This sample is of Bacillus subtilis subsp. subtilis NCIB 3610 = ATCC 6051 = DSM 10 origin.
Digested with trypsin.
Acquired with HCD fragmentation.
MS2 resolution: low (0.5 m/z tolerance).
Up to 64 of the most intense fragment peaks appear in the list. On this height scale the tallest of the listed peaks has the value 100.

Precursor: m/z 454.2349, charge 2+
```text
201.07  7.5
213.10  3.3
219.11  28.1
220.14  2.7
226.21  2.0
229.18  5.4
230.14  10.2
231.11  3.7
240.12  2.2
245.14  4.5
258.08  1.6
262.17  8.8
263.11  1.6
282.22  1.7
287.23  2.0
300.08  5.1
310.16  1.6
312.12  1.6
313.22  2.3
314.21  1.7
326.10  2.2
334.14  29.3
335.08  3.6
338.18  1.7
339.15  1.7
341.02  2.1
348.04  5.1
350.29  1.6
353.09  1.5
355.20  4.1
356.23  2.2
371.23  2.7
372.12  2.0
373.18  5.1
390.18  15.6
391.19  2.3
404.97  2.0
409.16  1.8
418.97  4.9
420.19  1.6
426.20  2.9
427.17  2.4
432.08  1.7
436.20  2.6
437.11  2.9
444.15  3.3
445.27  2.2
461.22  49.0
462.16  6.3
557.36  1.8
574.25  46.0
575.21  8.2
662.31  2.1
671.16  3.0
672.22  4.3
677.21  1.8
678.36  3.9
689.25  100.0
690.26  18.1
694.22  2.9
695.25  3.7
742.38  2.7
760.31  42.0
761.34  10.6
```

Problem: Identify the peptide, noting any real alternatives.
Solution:
1. FADLAQSR (prob. 99%)

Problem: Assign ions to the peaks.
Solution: b2-18 (201.07), b2 (219.11), y2-17 (245.14), y2 (262.17), b3 (334.14), y3-17 (373.18), y3 (390.18), y3+i (391.19), y4-17 (444.15), y4 (461.22), y4+i (462.16), y5 (574.25), y5+i (575.21), y6 (689.25), y6+i (690.26), y7-18 (742.38), y7 (760.31), y7+i (761.34)

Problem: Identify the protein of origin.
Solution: Uncharacterized protein YxiF (yxiF, P42298), residues 37 to 44.

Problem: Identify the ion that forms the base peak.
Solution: Peak m/z 689.25 -> y6: the last 6 residues (DLAQSR), charge 1+.